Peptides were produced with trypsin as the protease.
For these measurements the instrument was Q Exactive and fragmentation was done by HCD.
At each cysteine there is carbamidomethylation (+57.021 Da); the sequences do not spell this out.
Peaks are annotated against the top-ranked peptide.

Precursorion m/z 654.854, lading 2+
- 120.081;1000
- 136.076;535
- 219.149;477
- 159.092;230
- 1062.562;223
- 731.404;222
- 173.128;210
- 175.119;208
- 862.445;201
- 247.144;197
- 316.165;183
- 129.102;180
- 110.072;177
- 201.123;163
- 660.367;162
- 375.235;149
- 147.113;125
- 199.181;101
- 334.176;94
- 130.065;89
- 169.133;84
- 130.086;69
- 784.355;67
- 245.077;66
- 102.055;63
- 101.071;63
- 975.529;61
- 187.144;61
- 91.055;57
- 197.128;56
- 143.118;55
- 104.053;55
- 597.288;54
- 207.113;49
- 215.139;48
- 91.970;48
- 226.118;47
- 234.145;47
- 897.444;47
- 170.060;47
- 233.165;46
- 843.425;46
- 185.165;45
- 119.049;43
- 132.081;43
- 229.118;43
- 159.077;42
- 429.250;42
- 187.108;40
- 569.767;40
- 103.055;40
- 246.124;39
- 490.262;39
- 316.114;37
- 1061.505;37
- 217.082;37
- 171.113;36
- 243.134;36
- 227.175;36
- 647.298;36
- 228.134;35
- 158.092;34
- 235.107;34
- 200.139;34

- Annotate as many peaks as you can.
  175.119 y_1 +R, 375.235 y_3 +SI, 490.262 y_4 +D, 660.367 y_6 +GL, 731.404 y_7 +A, 862.445 y_8 +M, 975.529 y_9 +I, 1062.562 y_10 +S, 247.144 b_2 +FV, 334.176 b_3 +S, 158.092 y_1-NH3, 316.165 b_3-H2O, 429.250 b_4-H2O, 219.149 a_2, 143.118 int GL-CO, 171.113 int GL, 173.128 int SI-CO, 187.108 int VS, 201.123 int SI, 229.118 int LD, 104.053 immonium M, 120.081 immonium F

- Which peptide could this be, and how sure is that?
  1. FVSIMAGLDSIR [99%]

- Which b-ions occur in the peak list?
  b2 and b3.

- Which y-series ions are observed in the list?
  y1, y3, y4, y6, y7, y8, y9 and y10.

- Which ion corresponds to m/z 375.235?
  m/z 375.235 is identified as y_3, representing the last 3 residues (SIR), charge 1+.

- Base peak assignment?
  At m/z 120.081 the ion is immonium F, which denotes the immonium ion of phenylalanine.